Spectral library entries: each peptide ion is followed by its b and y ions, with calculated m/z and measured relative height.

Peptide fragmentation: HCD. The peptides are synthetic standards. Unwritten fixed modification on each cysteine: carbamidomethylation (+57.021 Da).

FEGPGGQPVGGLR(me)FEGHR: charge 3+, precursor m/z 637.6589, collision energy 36
175.12	14	y1
277.12	17	b2
334.14	5	b3
369.20	6	y3
521.78	13	y9(2+)
571.31	6	y10(2+)
619.84	100	y11(2+)
683.87	9	y12(2+)
712.38	22	y13(2+)
740.89	50	y14(2+)
789.42	17	y15(2+)
817.93	45	y16(2+)
882.45	6	y17(2+)

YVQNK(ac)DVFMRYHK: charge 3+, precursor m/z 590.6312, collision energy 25
147.11	2	y1
263.14	15	b2
391.20	4	b3
490.76	4	y7(2+)
548.27	3	y8(2+)
633.33	5	y9(2+)
690.35	28	y10(2+)
754.38	100	y11(2+)
790.37	1	b6
803.91	18	y12(2+)
812.39	2	b12(2+)
881.45	1	y6

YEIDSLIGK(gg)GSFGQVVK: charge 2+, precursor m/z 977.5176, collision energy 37
147.11	17	y1
246.18	18	y2
293.11	100	b2
345.25	9	y3
406.20	11	b3
473.31	7	y4
521.22	10	b4
530.33	17	y5
608.26	9	b5
677.40	14	y6
764.43	13	y7
821.45	51	y8
1063.59	11	y9
1120.61	71	y10
1233.69	29	y11

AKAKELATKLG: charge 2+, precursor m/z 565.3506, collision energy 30
189.12	13	y2
200.14	24	b2
271.18	8	b3
317.22	13	y3
399.27	8	b4
418.27	7	y4
465.78	8	y9(2+)
471.29	58	b9(2+)
489.30	9	y5
527.83	100	b10(2+)
529.83	4	y10(2+)
602.39	5	y6
641.40	8	b6
712.44	15	b7
731.43	11	y7
813.48	27	b8
859.52	10	y8
930.56	19	y9
941.58	12	b9

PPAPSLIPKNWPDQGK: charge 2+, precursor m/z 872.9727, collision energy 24
544.27	50	y5
676.40	100	b7
824.45	50	y15(2+)
1069.54	100	y9

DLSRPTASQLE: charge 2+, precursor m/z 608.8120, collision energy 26
148.06	26	y1
229.12	9	b2
261.14	45	y2
316.15	1	b3
371.20	6	b7(2+)
389.20	3	y3
414.71	7	b8(2+)
472.25	12	b4
476.24	2	y4
478.74	23	b9(2+)
535.29	26	b10(2+)
670.35	5	b6
741.39	18	b7
745.37	4	y7
828.42	14	b8
901.47	1	y8
956.48	100	b9
988.51	8	y9
1069.56	18	b10

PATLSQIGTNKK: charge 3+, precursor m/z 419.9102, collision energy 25
147.11	3	y1
169.10	12	b2
245.65	1	y4(2+)
270.14	8	b3
274.16	11	y5(2+)
275.21	3	y2
330.71	9	y6(2+)
383.23	12	b4
389.25	4	y3
394.73	2	y7(2+)
438.25	7	y8(2+)
470.26	9	b5
490.30	11	y4
494.79	6	y9(2+)
545.32	34	y10(2+)
547.32	100	y5
580.84	35	y11(2+)
598.32	31	b6
660.40	31	y6
788.46	2	y7
875.49	7	y8